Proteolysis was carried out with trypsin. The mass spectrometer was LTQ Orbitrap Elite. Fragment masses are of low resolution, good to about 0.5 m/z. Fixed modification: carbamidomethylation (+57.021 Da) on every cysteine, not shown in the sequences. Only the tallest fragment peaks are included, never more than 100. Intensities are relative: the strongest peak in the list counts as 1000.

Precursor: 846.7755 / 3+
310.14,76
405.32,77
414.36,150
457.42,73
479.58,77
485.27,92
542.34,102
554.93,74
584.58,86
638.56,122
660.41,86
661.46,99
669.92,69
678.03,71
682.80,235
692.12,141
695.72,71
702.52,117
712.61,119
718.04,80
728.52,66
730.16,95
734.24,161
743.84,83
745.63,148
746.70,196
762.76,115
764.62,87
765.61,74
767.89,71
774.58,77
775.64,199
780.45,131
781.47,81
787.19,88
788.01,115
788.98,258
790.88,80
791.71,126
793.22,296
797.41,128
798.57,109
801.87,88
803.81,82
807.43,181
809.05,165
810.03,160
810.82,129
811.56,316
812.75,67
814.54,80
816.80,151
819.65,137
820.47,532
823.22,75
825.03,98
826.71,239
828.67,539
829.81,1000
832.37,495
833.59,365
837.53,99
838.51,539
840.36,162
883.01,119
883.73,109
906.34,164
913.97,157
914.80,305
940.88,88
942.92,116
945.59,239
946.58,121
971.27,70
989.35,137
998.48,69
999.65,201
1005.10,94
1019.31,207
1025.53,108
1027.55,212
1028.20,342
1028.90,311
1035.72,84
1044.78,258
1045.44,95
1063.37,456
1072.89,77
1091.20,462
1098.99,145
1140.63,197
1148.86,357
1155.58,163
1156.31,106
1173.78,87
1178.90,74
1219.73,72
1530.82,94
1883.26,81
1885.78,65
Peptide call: DINAAGGINGEQIKIVLGDDVSDPK
Reliability: very high, 99%
Runners-up: none
Mods: none; Elemental formula: C108H180N30O40; Theoretical neutral mass: 2537.2973 Da; Mass error: +2.9 ppm; Residues whose order the peaks leave open: D1-N3, G7-I8, E11-Q12, I13-I15, D20-K25
Peaks accounted for:
- b4, 414.36
- a5, 457.42
- b5, 485.27
- b6, 542.34
- y6, 660.41
- b8, 712.61
- y7, 775.64
- y8-H2O, 814.54
- b9, 826.71
- y15²⁺, 828.67
- y8, 832.37
- b10, 883.73
- y9, 945.59
- y9 iso1, 946.58
- y20²⁺ or y10-NH3, 1027.55
- y10, 1044.78
- y21²⁺, 1063.37
- y22²⁺, 1098.99
- b12, 1140.63